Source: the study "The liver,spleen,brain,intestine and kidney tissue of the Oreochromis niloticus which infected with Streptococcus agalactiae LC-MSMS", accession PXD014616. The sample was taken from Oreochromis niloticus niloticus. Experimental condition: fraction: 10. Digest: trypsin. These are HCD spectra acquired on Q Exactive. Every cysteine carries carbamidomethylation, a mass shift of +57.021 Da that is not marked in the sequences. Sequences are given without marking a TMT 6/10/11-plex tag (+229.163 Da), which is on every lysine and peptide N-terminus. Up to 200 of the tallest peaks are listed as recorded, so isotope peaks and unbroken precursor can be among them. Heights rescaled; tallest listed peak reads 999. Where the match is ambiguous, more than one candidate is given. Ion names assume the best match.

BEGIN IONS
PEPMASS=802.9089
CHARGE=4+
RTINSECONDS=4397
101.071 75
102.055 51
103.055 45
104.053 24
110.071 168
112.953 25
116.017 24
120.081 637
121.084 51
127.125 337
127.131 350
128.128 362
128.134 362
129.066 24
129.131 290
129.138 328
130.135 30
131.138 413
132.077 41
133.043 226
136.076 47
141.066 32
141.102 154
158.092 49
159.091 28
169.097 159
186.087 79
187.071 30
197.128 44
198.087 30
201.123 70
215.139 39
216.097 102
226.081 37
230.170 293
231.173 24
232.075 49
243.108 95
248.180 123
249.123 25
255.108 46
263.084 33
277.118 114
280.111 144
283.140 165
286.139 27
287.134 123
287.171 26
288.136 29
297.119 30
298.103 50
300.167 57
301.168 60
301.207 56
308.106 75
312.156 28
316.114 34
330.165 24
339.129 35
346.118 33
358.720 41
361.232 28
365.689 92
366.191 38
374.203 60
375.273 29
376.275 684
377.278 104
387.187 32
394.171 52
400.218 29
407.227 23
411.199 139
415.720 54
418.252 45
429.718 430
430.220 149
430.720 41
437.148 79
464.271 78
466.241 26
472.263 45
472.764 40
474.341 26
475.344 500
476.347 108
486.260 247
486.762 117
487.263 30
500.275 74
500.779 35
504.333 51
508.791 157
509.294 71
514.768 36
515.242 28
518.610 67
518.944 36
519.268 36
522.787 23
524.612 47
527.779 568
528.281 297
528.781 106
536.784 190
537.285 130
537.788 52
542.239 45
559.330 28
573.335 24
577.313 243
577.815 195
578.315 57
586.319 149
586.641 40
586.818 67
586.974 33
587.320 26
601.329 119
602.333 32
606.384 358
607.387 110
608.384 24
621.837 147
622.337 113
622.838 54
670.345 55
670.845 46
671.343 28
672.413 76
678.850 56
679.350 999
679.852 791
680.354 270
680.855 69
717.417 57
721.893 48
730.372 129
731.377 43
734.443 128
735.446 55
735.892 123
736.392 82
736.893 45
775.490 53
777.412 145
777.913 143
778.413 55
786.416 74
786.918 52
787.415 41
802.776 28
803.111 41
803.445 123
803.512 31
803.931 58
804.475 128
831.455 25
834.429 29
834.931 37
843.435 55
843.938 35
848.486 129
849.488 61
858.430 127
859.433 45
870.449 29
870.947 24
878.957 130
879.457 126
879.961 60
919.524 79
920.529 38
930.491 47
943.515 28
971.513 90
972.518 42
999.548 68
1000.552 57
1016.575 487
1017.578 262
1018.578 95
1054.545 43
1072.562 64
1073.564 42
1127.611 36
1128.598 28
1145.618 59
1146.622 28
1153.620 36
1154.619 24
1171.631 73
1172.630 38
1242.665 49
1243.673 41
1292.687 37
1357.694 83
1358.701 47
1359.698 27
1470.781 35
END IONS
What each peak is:
101.071	Q immonium
102.055	E immonium
104.053	M immonium
110.071	H immonium
120.081	F immonium
121.084	F immonium iso1
127.125	tag reporter
127.131	tag reporter
128.128	tag reporter
128.134	tag reporter
129.131	tag reporter
129.138	tag reporter
130.135	tag reporter
131.138	tag reporter
133.043	C(cam) immonium
136.076	Y immonium
141.102	internal PA-CO
158.092	internal NA-CO
169.097	internal PA
186.087	internal NA
187.071	internal AD
197.128	internal LT-H2O
198.087	internal TN-H2O
201.123	internal TV
215.139	internal LT
216.097	internal TN
230.170	tag ion
231.173	tag ion iso1
232.075	internal AC
243.108	internal NQ
249.123	internal FE-CO
277.118	internal FE
280.111	internal CF-CO
283.140	internal PAN
286.139	internal VAD
287.134	internal TNA
288.136	internal TNA iso1
301.168	b3++
301.207	b1
308.106	internal CF
312.156	internal DIT-H2O
330.165	internal DIT
346.118	internal NAC
365.689	b4++
366.191	b4++ iso1
376.275	y1
377.278	y1 iso1
387.187	internal TVAD
400.218	internal ITNA
411.199	internal PANQ
429.718	b5++
430.220	b5++ iso1
430.720	b5++ iso2
437.148	internal CFE
464.271	b2
475.344	y2
476.347	y2 iso1
486.260	b6++
486.762	b6++ iso1
487.263	b6++ iso2
500.275	y7-NH3++
500.779	y7-NH3++ iso1
508.791	y7++
509.294	y7++ iso1
527.779	b7-H2O++
528.281	b7-H2O++ iso1
528.781	b7-H2O++ iso2
536.784	b7++
537.285	b7++ iso1
537.788	b7++ iso2
542.239	internal PANQM
573.335	a3
577.313	b8-H2O++
577.815	b8-H2O++ iso1
578.315	b8-H2O++ iso2
586.319	b8++
586.818	b8++ iso1
587.320	b8++ iso2
601.329	b3
602.333	b3 iso1
606.384	y3
607.387	y3 iso1
621.837	b9++
622.337	b9++ iso1
622.838	b9++ iso2
670.345	b10-H2O++
670.845	b10-H2O++ iso1
671.343	b10-H2O++ iso2
679.350	b10++
679.852	b10++ iso1
680.354	b10++ iso2
680.855	b10++ iso3
717.417	y4-NH3
730.372	b4
731.377	b4 iso1
734.443	y4
735.446	y4 iso1
735.892	b11++
736.392	b11++ iso1
736.893	b11++ iso2
777.412	b12-H2O++
777.913	b12-H2O++ iso1
778.413	b12-H2O++ iso2
786.416	b12++
786.918	b12++ iso1
787.415	b12++ iso2
831.455	y5-NH3
834.429	b13-H2O++
834.931	b13-NH3++
843.435	b13++
843.938	b13++ iso1
848.486	y5
849.488	y5 iso1
858.430	b5
859.433	b5 iso1
870.449	b14-NH3++
870.947	b14-NH3++ iso1
878.957	b14++
879.457	b14++ iso1
879.961	b14++ iso2
919.524	y6
920.529	y6 iso1
943.515	a6
971.513	b6
972.518	b6 iso1
999.548	y7-NH3
1000.552	y7-NH3 iso1
1016.575	y7
1017.578	y7 iso1
1018.578	y7 iso2
1054.545	b7-H2O
1072.562	b7
1073.564	b7 iso1
1127.611	y8-H2O
1128.598	y8-NH3
1145.618	y8
1146.622	y8 iso1
1153.620	b8-H2O
1154.619	b8-H2O iso1
1171.631	b8
1172.630	b8 iso1
1242.665	b9
1243.673	b9 iso1
1292.687	y9
1357.694	b10
1358.701	b10 iso1
1359.698	b10 iso2
1470.781	b11
Best hit: AYHEQLTVADITNACFEPANQMVK
Match confidence: 99%
Other candidates: n/a
Calculated monoisotopic mass: 3207.6099 Da | Error: -1.0 ppm | Share of listed intensity explained: 89% | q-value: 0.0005 | Protein: Tubulin alpha chain (LOC109197098, A0A669B6Y7) | Organism: Oreochromis niloticus | Observed mass: 3207.606 Da